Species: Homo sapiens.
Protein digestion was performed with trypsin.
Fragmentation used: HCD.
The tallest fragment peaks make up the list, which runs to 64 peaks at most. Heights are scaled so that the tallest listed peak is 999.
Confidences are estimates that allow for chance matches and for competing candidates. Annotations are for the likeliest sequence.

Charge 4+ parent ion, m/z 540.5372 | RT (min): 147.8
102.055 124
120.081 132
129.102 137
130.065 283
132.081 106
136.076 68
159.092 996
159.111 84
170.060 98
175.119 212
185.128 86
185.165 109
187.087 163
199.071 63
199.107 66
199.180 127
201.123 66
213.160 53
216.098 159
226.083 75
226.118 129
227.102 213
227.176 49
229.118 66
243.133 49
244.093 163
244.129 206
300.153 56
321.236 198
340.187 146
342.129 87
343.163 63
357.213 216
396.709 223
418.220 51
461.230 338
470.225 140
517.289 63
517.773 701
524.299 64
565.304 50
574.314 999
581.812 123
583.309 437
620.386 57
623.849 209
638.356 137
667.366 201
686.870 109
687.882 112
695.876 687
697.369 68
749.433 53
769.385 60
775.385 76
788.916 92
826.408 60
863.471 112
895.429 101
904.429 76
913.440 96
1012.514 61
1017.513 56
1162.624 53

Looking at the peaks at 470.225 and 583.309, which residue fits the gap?
Observed difference: 113.084. Matching residue: leucine or isoleucine (L/I). Residue mass: 113.084.

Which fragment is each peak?
102.055: immonium E
136.076: immonium Y
159.092: immonium W
175.119: y(1)
185.165: int(VL-CO)
199.180: int(LL-CO)
213.160: int(VL)
226.118: b(2)-H2O
227.102: b(2)-NH3
227.176: int(LL)
243.133: int(EL)
244.129: b(2)
340.187: int(PEL)
342.129: int(DPE)
357.213: int(GSVL)
396.709: y(6)^2+
461.230: y(7)^2+
470.225: b(4)
517.773: y(8)^2+
565.304: b(5)-H2O
574.314: y(9)^2+
583.309: b(5)
623.849: y(10)^2+
667.366: y(11)^2+
686.870: y(12)-H2O^2+
695.876: y(12)^2+
769.385: b(6)
775.385: y(6)-NH3
788.916: y(13)^2+
826.408: b(7)
895.429: b(8)-H2O
904.429: y(7)-NH3
913.440: b(8)
1012.514: b(9)
1017.513: y(8)-NH3

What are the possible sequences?
KDPELWGSVLLESNPYRR - 0.99

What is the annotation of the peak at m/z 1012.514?
m/z 1012.514 corresponds to b(9), i.e. the first 9 residues (KDPELWGSV), charge 1+.

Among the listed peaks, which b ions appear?
b2, b4, b5, b6, b7, b8 and b9.

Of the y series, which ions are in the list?
y1, y6, y7, y8, y9, y10, y11, y12 and y13.